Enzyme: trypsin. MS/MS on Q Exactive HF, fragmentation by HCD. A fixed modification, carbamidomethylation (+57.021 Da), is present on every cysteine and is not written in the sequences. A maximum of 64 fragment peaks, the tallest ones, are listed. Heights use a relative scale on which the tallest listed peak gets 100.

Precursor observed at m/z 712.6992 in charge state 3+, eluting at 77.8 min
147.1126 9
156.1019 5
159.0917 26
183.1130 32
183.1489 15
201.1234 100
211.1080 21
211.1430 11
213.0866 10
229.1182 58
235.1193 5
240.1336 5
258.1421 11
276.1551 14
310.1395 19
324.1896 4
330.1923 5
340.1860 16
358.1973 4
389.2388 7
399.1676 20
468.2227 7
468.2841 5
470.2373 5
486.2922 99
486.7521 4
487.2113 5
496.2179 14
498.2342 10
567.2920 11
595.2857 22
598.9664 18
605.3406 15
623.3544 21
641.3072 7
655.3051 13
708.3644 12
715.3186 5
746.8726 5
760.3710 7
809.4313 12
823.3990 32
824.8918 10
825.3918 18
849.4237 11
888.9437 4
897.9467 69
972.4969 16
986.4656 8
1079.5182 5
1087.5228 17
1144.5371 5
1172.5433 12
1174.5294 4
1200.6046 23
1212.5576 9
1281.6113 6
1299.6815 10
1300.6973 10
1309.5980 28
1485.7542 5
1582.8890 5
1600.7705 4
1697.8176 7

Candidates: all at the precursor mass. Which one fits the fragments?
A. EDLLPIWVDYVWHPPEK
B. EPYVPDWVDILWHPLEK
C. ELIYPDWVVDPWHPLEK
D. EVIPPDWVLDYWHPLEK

Option D: EVIPPDWVLDYWHPLEK.

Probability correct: 99%
Identified fragments: {"147.1126": "y1", "159.0917": "imm. W", "183.1489": "IP-28 internal", "201.1234": "a2", "211.1080": "b2-18", "211.1430": "IP internal", "213.0866": "PD internal", "229.1182": "b2", "235.1193": "HP internal", "258.1421": "y2-18", "276.1551": "y2", "310.1395": "PPD internal", "324.1896": "b3-18", "340.1860": "PLE internal", "389.2388": "y3", "399.1676": "PDW internal", "468.2841": "y4-18", "486.2922": "y4", "486.7521": "y7^2", "487.2113": "YWH internal", "496.2179": "PPDW internal", "498.2342": "PDWV internal", "595.2857": "PPDWV internal", "598.9664": "y14^3", "605.3406": "y5-18", "623.3544": "y5", "809.4313": "y6", "849.4237": "y13^2", "888.9437": "y14-18^2", "897.9467": "y14^2", "972.4969": "y7", "1087.5228": "y8", "1200.6046": "y9", "1299.6815": "y10", "1485.7542": "y11", "1600.7705": "y12", "1697.8176": "y13"}